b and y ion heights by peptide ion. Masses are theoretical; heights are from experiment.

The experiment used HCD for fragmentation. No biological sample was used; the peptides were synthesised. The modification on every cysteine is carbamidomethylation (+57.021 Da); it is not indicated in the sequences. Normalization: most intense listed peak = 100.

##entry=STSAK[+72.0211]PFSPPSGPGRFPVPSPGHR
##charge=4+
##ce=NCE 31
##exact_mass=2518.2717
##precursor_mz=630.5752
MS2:
175.1190;66 (y1)
189.0870;14 (b2)
233.6297;1 (y4(2+))
274.1397;1 (b5(2+))
325.6721;16 (y6(2+))
347.1561;1 (b4)
375.2063;7 (y7(2+))
423.7327;2 (y8(2+))
466.2521;31 (y4)
497.2669;4 (y9(2+))
515.6075;8 (y15(3+))
547.2722;21 (b5)
547.9584;100 (y16(3+))
553.2841;17 (y5)
558.6143;1 (b16(3+))
575.3174;7 (y10(2+))
644.3250;4 (b6)
650.3369;48 (y6)
652.3546;4 (y12(2+))
656.3389;4 (b19(3+))
658.3428;8 (y19(3+))
680.8653;2 (y13(2+))
685.8329;11 (b14(2+))
724.3813;19 (y14(2+))
772.9077;73 (y15(2+))
811.4205;1 (y23(3+))
821.4341;28 (y16(2+))
846.4581;18 (y8)
864.9501;17 (y17(2+))
878.4254;4 (b8)
938.4843;7 (y18(2+))
975.4782;1 (b9)
987.0107;12 (y19(2+))
993.5265;7 (y9)
1159.5630;15 (b11)
END

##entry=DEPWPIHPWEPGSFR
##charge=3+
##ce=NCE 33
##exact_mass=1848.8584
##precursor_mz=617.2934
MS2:
175.1190;6 (y1)
245.0768;12 (b2)
282.1505;4 (y5(2+))
342.1296;2 (b3)
466.2408;2 (y4)
488.2378;19 (y8(2+))
528.2089;1 (b4)
556.7672;22 (y9(2+))
563.2936;39 (y5)
613.3093;2 (y10(2+))
661.8356;37 (y11(2+))
692.3362;15 (y6)
754.8753;11 (y12(2+))
803.4017;5 (y13(2+))
878.4155;13 (y7)
975.4683;100 (y8)
1112.5272;11 (y9)
1225.6113;4 (y10)
1322.6641;10 (y11)
END

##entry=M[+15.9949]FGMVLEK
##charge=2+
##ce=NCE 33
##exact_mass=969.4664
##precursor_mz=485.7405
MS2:
147.1128;100 (y1)
276.1554;46 (y2)
295.1111;19 (b2)
352.1326;23 (b3)
389.2395;64 (y3)
483.1730;8 (b4)
488.3079;31 (y4)
619.3484;21 (y5)
676.3698;93 (y6)
823.4382;26 (y7)
END

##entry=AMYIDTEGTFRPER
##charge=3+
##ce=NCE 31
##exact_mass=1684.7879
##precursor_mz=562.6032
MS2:
175.1190;37 (y1)
203.0849;26 (b2)
304.1616;2 (y2)
366.1482;9 (b3)
401.2143;11 (y3)
431.7301;13 (y7(2+))
496.2514;3 (y8(2+))
546.7753;48 (y9(2+))
594.2592;1 (b5)
604.2888;72 (y10(2+))
660.8307;59 (y11(2+))
695.3069;1 (b6)
704.3839;1 (y5)
742.3624;100 (y12(2+))
805.4315;1 (y6)
807.8827;3 (y13(2+))
862.4530;3 (y7)
1207.5702;2 (y10)
END

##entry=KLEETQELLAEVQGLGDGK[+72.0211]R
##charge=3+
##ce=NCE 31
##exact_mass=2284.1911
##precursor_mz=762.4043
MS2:
175.1190;60 (y1)
242.1863;8 (b2)
359.1981;1 (y6(2+))
371.2289;6 (b3)
375.2350;1 (y2)
432.2565;37 (y3)
451.7382;23 (y8(2+))
486.2558;15 (b8(2+))
500.2715;25 (b4)
501.2724;6 (y9(2+))
542.7979;10 (b9(2+))
547.2834;18 (y4)
578.3164;8 (b10(2+))
601.3192;9 (b5)
604.3049;59 (y5)
642.8377;25 (b11(2+))
692.3719;1 (b12(2+))
717.3890;25 (y6)
729.3777;2 (b6)
756.4012;22 (b13(2+))
774.4105;100 (y7)
784.9119;12 (b14(2+))
858.4203;57 (b7)
893.4707;3 (y16(2+))
902.4690;24 (y8)
971.5044;40 (b8)
1001.5374;22 (y9)
1084.5885;16 (b9)
1155.6256;8 (b10)
1201.6172;13 (y11)
1284.6682;13 (b11)
1314.7012;7 (y12)
1383.7366;7 (b12)
END

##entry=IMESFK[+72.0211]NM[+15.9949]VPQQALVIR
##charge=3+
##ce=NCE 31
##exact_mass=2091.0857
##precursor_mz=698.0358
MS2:
175.1190;43 (y1)
245.1318;17 (b2)
288.2030;12 (y2)
374.1744;9 (b3)
387.2714;3 (y3)
461.2065;6 (b4)
462.7849;27 (y8(2+))
500.3555;7 (y4)
535.2383;11 (b8(2+))
571.3926;15 (y5)
608.2748;1 (b5)
633.2989;6 (b10(2+))
699.4512;22 (y6)
808.3909;4 (b6)
827.5098;12 (y7)
922.4339;11 (b7)
924.5625;100 (y8)
990.0081;3 (y16(2+))
1069.4692;15 (b8)
1168.5377;2 (b9)
1284.7092;1 (y11)
1484.8253;1 (y12)
1592.7448;1 (b13)
END

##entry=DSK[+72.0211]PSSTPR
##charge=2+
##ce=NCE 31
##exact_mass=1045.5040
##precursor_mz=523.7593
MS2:
175.1190;13 (y1)
203.0663;1 (b2)
272.1717;4 (y2)
274.1454;1 (y5(2+))
322.6718;7 (y6(2+))
373.2194;2 (y3)
403.1823;12 (b3)
422.7298;6 (y7(2+))
436.7034;1 (b8(2+))
460.2514;4 (y4)
466.2458;2 (y8(2+))
500.2351;1 (b4)
547.2834;5 (y5)
644.3362;100 (y6)
775.3469;1 (b7)
844.4523;2 (y7)
END

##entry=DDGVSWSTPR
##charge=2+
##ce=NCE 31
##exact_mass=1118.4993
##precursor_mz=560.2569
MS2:
175.1190;42 (y1)
231.0612;29 (b2)
288.0826;52 (b3)
367.1850;8 (y6(2+))
373.2194;12 (y3)
387.1510;7 (b4)
460.2514;19 (y4)
474.1831;1 (b5)
646.3307;25 (y5)
660.2624;8 (b6)
733.3628;100 (y6)
832.4312;3 (y7)
889.4526;8 (y8)
END

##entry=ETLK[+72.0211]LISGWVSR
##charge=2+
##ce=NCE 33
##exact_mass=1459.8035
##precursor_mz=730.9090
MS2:
175.1190;10 (y1)
231.0975;8 (b2)
262.1510;11 (y2)
344.1816;1 (b3)
361.2194;6 (y3)
544.2977;11 (b4)
547.2987;4 (y4)
559.3218;5 (y9(2+))
604.3202;25 (y5)
657.3818;4 (b5)
691.3522;79 (y6)
804.4363;90 (y7)
917.5203;100 (y8)
1117.6365;36 (y9)
1230.7205;11 (y10)
1331.7682;1 (y11)
END

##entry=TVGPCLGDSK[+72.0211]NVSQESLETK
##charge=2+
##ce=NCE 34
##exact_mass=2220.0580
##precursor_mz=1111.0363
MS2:
147.1128;31 (y1)
201.1234;17 (b2)
248.1605;48 (y2)
258.1448;28 (b3)
377.2031;34 (y3)
490.2871;18 (y4)
577.3192;45 (y5)
706.3618;38 (y6)
921.4524;100 (y8)
1134.5637;46 (y10)
1421.7118;47 (y12)
1593.7603;79 (y14)
1706.8444;34 (y15)
END

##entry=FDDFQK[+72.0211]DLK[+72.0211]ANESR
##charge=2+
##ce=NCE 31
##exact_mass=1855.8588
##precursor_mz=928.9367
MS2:
175.1190;22 (y1)
262.1510;48 (y2)
263.1026;30 (b2)
378.1296;99 (b3)
391.1936;19 (y3)
505.2365;34 (y4)
525.1980;12 (b4)
541.2455;3 (b8(2+))
576.2736;100 (y5)
653.2566;11 (b5)
733.8436;1 (b11(2+))
740.3755;3 (y11(2+))
776.3897;75 (y6)
798.3648;1 (b12(2+))
853.3727;11 (b6)
889.4738;38 (y7)
968.3996;1 (b7)
1004.5007;85 (y8)
1081.4836;7 (b8)
1204.6168;86 (y9)
1332.6754;20 (y10)
1479.7438;4 (y11)
1594.7708;6 (y12)
END

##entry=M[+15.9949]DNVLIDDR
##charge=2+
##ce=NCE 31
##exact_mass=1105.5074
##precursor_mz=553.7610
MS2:
175.1190;100 (y1)
263.0696;52 (b2)
290.1459;68 (y2)
316.1741;7 (y5(2+))
377.1125;31 (b3)
405.1729;19 (y3)
422.7298;8 (y7(2+))
476.1810;28 (b4)
480.2433;100 (y8(2+))
518.2569;75 (y4)
631.3409;75 (y5)
730.4094;28 (y6)
817.3760;7 (b7)
844.4523;20 (y7)
959.4792;18 (y8)
END

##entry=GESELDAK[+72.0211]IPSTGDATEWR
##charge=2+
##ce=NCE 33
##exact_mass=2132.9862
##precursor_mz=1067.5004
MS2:
175.1190;10 (y1)
361.1983;12 (y2)
662.3256;18 (y5)
902.4102;8 (b8)
1022.4537;9 (y9)
1119.5065;100 (y10)
1232.5906;19 (y11)
1432.7067;11 (y12)
1503.7438;7 (y13)
END

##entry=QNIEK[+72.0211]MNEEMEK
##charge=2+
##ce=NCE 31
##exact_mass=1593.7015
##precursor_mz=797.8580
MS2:
147.1128;62 (y1)
243.1088;100 (b2)
276.1554;26 (y2)
356.1928;12 (b3)
390.1656;1 (y6(2+))
407.1959;39 (y3)
485.2354;8 (b4)
530.2424;16 (b8(2+))
536.2385;43 (y4)
660.2839;1 (b10(2+))
665.2811;28 (y5)
779.3240;55 (y6)
910.3645;82 (y7)
1110.4806;56 (y8)
1239.5232;68 (y9)
1352.6072;24 (y10)
1466.6501;6 (y11)
END